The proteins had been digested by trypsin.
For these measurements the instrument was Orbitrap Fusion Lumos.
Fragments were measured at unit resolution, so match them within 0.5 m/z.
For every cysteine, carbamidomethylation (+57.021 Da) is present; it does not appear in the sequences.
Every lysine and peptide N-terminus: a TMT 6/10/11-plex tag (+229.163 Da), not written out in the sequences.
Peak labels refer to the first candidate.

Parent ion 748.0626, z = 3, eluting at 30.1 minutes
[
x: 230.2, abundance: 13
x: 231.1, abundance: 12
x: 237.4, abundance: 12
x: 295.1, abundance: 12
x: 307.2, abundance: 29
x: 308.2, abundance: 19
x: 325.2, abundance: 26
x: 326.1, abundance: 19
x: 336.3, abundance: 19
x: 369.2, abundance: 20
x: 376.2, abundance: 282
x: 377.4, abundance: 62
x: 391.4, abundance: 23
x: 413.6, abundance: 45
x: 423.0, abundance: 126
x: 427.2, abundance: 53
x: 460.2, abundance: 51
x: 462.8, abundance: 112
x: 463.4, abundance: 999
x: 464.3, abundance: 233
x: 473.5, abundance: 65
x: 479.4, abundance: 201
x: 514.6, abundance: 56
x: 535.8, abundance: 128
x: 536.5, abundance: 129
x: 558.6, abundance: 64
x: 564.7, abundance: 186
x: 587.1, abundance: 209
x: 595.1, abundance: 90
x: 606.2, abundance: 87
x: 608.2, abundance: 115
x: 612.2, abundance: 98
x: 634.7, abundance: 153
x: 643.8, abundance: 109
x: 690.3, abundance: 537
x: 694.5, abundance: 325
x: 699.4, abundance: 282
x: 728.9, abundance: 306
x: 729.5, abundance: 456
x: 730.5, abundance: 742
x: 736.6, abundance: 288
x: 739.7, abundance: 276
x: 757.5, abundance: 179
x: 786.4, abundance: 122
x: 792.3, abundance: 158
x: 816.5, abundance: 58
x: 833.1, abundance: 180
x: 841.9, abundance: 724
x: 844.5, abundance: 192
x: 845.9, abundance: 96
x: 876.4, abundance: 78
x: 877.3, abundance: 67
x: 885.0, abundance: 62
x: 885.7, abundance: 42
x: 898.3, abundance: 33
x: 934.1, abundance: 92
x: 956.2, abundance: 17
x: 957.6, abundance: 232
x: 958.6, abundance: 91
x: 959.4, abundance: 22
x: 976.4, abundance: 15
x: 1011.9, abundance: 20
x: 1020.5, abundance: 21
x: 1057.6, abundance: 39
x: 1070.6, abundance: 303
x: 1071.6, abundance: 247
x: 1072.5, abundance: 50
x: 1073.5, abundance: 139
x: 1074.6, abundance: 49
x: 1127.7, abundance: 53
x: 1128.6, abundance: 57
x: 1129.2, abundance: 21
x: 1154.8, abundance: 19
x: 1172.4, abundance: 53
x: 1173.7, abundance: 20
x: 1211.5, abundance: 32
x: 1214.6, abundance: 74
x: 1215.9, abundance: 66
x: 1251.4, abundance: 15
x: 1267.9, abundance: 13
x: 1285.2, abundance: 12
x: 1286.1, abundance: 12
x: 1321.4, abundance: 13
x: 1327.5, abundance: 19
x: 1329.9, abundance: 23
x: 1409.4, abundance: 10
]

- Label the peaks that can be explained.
  463.4 → y2
841.9 → b15-H3PO4^2
729.5 → y4
728.9 → b12^2
1070.6 → b8
376.2 → y1
1071.6 → b8+i
464.3 → y2+i
957.6 → b7
587.1 → y9^2
479.4 → b7^2
844.5 → b6
564.7 → b9^2
757.5 → b13^2
792.3 → b14-H3PO4^2
634.7 → y10-H2O^2 or y10-NH3^2
535.8 → b8^2
423.0 → b6^2
786.4 → y5
608.2 → b10^2
643.8 → y10^2
934.1 → b16^2
958.6 → b7+i
1214.6 → b10
377.4 → y1+i
885.0 → b16-H3PO4^2
816.5 → y6-H3PO4
1172.4 → y9
1127.7 → b9
460.2 → b2

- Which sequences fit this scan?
  ETPSSILLGSNQGS[Phospho]VSK - very likely

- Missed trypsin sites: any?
  No missed cleavages.

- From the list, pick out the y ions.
  y1, y2, y4, y5, y9 and y10.

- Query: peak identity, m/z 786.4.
  The ion at m/z 786.4 is y5, corresponding to the last 5 residues (GSVSK), charge 1+.

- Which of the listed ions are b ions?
  b2, b6, b7, b8, b9, b10, b12, b13 and b16.